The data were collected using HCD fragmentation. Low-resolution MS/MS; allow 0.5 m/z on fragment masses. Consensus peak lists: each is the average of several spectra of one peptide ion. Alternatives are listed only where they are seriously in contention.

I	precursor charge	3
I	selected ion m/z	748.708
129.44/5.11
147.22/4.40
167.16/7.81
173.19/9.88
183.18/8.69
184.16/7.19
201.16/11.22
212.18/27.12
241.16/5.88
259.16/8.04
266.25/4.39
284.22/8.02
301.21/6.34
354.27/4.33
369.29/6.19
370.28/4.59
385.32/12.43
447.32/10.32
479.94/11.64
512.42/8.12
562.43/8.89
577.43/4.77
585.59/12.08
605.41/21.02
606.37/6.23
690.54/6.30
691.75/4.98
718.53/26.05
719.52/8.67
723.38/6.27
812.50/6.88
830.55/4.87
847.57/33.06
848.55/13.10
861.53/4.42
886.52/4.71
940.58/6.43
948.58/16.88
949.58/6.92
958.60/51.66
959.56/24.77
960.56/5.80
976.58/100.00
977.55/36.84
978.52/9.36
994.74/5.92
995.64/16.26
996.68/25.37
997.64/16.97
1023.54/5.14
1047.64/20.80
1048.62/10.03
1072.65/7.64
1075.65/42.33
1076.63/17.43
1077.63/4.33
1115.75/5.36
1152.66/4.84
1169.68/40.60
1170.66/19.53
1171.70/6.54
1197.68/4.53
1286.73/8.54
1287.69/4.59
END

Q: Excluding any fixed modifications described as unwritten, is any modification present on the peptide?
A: No reportable modification.

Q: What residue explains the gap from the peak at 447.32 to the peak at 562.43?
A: Gap: 115.11 | Match: aspartate (D) | Residue mass: 115.03

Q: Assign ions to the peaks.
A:
| m/z | ion |
|---|---|
| 976.58 | b8 |
| 958.60 | y7 |
| 1075.65 | b9 |
| 1169.68 | y9 |
| 977.55 | b8 isotope |
| 847.57 | b7 |
| 718.53 | b6 |
| 605.41 | b5 |
| 1170.66 | y9 isotope |
| 1076.63 | b9 isotope |
| 948.58 | a8 |
| 848.55 | b7 isotope |
| 385.32 | b3 |
| 585.59 | y9++ |
| 479.94 | y7++ or b8-H2O++ |
| 447.32 | y3 |
| 562.43 | y4 |
| 719.52 | b6 isotope |
| 1286.73 | b11 |
| 284.22 | y2 |
| 1072.65 | y8 |
| 940.58 | y7-H2O |
| 606.37 | b5 isotope |
| 830.55 | b7-NH3 |
| 1152.66 | y9-NH3 |
| 1287.69 | b11 isotope |
| 861.53 | y6 |
| 147.22 | y1 |
| 266.25 | y2-H2O |

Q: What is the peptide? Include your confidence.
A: RIDGYIEEVPNPIWDYHK, probability 0.99

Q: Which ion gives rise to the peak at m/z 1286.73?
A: The annotation at m/z 1286.73 is b11, which stands for the first 11 residues (RIDGYIEEVPN), charge 1+.

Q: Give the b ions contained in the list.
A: b3, b5, b6, b7, b8, b9 and b11.

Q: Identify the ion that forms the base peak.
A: The identity of the m/z 976.58 peak is b8: the first 8 residues (RIDGYIEE), charge 1+.